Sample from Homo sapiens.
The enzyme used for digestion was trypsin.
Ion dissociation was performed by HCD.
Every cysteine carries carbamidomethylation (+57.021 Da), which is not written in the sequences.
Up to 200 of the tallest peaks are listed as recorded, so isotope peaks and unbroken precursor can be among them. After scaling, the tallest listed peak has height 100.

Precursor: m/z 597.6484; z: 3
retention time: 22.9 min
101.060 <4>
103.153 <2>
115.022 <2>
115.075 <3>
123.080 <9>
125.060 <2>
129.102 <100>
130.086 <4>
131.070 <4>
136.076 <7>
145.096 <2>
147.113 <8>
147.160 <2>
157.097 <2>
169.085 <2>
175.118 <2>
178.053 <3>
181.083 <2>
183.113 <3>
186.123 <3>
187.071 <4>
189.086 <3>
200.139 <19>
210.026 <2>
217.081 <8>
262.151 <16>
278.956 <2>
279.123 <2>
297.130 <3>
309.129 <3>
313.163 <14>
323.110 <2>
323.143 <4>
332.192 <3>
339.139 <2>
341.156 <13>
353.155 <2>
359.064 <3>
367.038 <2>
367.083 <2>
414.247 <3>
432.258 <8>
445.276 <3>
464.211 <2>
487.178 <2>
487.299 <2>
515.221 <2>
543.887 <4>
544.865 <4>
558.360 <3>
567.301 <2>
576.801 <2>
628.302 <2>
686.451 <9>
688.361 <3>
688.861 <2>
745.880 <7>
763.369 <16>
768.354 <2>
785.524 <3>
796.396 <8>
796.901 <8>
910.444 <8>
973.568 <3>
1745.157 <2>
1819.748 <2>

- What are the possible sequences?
  AKTN(+0.98)ADTDGMVKILGQK (99%)

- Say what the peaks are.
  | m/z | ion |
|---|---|
| 129.102 | y1-H2O |
| 130.086 | y1-NH3 |
| 147.113 | y1 |
| 183.113 | b2-NH3 |
| 200.139 | b2 |
| 332.192 | y3 |
| 445.276 | y4 |
| 487.299 | y9(2+) |
| 558.360 | y5 |
| 686.451 | y6 |
| 688.361 | y13(2+) |
| 688.861 | y13(2+) 13C |
| 745.880 | y14(2+) |
| 785.524 | y7 |
| 796.396 | y15(2+) |
| 796.901 | y15(2+) 13C |